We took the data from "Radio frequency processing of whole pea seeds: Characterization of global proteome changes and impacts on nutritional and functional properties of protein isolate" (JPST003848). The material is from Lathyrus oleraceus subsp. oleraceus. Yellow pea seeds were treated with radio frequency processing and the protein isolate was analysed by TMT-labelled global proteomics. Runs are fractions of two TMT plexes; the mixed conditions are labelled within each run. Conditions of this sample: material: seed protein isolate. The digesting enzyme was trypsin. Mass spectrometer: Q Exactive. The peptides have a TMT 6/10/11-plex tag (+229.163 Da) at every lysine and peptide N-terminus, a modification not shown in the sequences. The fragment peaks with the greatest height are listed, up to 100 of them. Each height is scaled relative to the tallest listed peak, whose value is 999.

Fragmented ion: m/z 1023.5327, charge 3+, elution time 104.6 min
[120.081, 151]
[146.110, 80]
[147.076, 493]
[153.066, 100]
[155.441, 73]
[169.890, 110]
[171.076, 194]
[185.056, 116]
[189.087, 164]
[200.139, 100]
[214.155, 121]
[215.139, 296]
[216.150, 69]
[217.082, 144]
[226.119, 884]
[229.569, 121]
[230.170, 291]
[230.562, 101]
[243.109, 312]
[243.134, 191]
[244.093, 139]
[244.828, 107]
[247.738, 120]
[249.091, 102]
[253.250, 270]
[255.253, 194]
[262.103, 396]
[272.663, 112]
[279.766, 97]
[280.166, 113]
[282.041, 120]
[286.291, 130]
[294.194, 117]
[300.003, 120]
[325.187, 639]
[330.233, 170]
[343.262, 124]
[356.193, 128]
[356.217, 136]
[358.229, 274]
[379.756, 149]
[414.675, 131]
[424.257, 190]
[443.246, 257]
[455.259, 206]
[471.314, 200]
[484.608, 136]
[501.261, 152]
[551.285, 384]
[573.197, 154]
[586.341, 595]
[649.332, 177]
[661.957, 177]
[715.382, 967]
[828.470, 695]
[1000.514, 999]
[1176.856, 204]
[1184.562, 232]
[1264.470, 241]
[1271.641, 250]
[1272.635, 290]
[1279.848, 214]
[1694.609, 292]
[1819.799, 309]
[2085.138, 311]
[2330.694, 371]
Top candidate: QLDELGDTSTLAEPQVVNQLIELADQ 90%
Elemental formula: C129[13C]4H219N32[15N]O49 | Mass error: -0.0 ppm | Explained intensity: 44% | Bonds covered: 8 of 25 | Organism: Pisum sativum | Observed mass: 3067.576 Da | Order not shown by the fragments: G6-D7, T8-A24
Marked peaks:
* 147.08 = y1
* 262.10 = y2
* 358.23 = b1
* 471.31 = b2
* 586.34 = b3
* 715.38 = b4
* 828.47 = b5
* 1000.51 = b7
* 244.09 = y2-H2O
* 1271.64 = b10-H2O
* 330.23 = a1
* 325.19 = internal PQV
* 356.19 = internal NQL
* 356.22 = internal LIE
* 424.26 = internal PQVV
* 455.26 = internal VNQL
* 230.17 = intact tag
* 1272.64 = b10-H2O M+1